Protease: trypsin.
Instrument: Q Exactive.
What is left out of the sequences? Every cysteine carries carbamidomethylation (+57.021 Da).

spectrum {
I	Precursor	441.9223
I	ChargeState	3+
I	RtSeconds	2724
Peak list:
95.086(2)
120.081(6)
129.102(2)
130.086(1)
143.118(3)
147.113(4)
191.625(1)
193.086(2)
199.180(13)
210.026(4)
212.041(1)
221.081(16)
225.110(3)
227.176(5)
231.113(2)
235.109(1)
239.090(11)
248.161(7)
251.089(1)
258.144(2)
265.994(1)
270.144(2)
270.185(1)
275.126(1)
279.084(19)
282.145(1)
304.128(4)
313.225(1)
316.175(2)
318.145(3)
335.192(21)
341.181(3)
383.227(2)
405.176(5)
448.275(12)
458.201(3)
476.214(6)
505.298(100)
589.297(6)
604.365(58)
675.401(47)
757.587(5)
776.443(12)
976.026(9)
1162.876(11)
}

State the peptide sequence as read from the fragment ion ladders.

From precursor m/z 441.9223 and charge 3+, the neutral mass comes to 1322.745 Da.

The y ladder begins at 19.018 (water plus a proton) and is read from the C-terminus:
y1 147.113: +128.095 = K
y2 248.161: +101.048 = T
y3 335.192: +87.031 = S
y4 448.275: +113.083 = L/I
y5 505.298: +57.023 = G
y6 604.365: +99.067 = V
y7 675.401: +71.036 = A
y8 776.443: +101.042 = T
Going from the last y ion to the whole peptide (MH+): 547.31 = a stretch of undetermined residues

Result: {547.31}TAVGLSTK, incomplete where a mass is shown. L = Leu or Ile.

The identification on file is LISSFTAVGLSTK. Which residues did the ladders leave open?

547.31: LISSF, 547.301 by calculation
The whole peptide comes to 1322.745 Da, against 1322.745 measured.

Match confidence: 0.99
Peak annotations: 505.298 is y5 | 604.365 is y6 | 675.401 is y7 | 335.192 is y3 | 199.180 is a2 | 448.275 is y4 | 776.443 is y8 | 248.161 is y2 | 120.081 is immonium F | 227.176 is b2 | 147.113 is y1 | 129.102 is y1-H2O | 383.227 is b4-H2O | 258.144 is int GLS | 130.086 is y1-NH3 | 235.109 is int SF